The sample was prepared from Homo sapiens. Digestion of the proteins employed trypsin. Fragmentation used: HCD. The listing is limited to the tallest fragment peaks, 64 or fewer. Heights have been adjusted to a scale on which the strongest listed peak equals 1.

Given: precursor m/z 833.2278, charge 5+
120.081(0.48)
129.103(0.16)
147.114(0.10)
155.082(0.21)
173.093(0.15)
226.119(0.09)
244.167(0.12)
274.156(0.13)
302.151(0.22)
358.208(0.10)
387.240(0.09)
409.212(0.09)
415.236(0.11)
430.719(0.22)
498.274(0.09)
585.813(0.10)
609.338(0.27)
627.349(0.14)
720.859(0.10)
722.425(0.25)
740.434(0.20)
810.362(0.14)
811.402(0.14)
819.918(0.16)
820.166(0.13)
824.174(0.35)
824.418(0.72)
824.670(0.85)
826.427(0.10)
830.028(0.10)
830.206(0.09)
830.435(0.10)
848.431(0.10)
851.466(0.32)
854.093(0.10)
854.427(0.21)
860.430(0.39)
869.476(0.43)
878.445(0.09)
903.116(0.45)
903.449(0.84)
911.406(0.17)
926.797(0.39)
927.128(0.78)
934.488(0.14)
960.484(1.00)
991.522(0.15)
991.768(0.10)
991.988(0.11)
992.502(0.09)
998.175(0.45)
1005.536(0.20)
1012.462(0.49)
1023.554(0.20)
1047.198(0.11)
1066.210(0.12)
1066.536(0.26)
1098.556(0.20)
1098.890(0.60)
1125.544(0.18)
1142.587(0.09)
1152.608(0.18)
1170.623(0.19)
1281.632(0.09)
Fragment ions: y1 +K = 147.114, y3 +FD = 409.212, y7 = 810.362, y8 +T = 911.406, y9 +T = 1012.462, y10 +I = 1125.544, y21+++ = 854.093, y22+++ +F = 903.116, y23+++ +A = 926.797, y24+++ +T = 960.484, y25+++ +L = 998.175, y26+++ +F = 1047.198, y27+++ +G = 1066.210, y28+++ +P = 1098.556, b6 = 627.349, b7 +I = 740.434, b8 +E = 869.476, b10 +PG = 1023.554, b11 +F = 1170.623, b11++ = 585.813, y1-H2O = 129.103, b6-H2O = 609.338, b7-H2O = 722.425, b8-H2O = 851.466, b10-H2O = 1005.536, b11-H2O = 1152.608, a2 = 173.093, internal PG = 155.082, internal PGF = 302.151, internal PGFL = 415.236, Imm-F = 120.081, y21+++ isotope = 854.427, y22+++ isotope = 903.449, y23+++ isotope = 927.128, y27+++ isotope = 1066.536, y28+++ isotope = 1098.890
Sequence: EAANKLIEPGFLTAFEYSEKRKMVFHITTGSQEFDK - very likely
Precursor error: +3.5 ppm | Bonds covered: 16 of 35